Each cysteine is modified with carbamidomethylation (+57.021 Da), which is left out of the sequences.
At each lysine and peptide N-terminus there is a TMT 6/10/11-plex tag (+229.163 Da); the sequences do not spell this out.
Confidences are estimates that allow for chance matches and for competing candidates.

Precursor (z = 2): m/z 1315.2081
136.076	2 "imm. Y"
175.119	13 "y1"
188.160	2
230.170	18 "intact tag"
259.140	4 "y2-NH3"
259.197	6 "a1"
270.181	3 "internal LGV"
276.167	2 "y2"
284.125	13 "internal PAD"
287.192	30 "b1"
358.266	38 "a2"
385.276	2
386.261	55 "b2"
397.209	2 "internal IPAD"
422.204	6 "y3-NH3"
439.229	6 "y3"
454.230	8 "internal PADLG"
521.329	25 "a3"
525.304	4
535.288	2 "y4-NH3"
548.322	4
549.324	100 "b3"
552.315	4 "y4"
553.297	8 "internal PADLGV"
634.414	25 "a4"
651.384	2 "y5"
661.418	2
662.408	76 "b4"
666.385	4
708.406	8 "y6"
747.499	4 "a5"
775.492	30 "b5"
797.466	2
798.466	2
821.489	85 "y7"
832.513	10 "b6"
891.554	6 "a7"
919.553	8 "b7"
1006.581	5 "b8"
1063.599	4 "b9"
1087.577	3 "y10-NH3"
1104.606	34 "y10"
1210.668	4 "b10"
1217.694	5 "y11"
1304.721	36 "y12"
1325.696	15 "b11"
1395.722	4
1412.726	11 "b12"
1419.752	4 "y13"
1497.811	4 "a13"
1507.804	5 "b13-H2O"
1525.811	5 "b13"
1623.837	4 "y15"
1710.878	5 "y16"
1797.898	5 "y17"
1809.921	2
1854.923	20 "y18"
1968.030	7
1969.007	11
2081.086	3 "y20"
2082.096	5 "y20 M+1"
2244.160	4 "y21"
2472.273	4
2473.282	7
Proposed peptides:
* GVYIIGSSGFDSIPADLGVIYTR (99%)
Mods: only the fixed ones; Formula: C118[13C]4H190N27[15N]O36; Calculated monoisotopic mass: 2628.4002 Da; Share of listed intensity explained: 93%; From protein: Saccharopine dehydrogenase-like oxidoreductase (SCCPDH, Q8NBX0); Position in protein: 145-167; Organism: Homo sapiens; Neutral mass: 2628.402 Da; Residues the ladder does not order: P14-D16

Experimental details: Taxonomy: Homo sapiens. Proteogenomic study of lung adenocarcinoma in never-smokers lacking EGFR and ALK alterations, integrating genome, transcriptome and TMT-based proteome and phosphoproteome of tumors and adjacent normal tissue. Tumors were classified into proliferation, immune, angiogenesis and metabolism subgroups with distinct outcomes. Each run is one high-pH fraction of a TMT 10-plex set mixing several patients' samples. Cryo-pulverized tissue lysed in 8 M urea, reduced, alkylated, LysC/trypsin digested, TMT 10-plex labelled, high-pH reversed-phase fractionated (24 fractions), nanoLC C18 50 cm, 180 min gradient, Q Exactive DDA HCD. Sample details: material: lung tissue; clinical group: never-smoker lung adenocarcinoma without EGFR or ALK alteration; extract: tryptic peptides, high-pH reversed-phase fraction, global proteome; fraction: 12. The sample was digested using trypsin. The mass spectrometer used was Q Exactive, with HCD as the fragmentation method.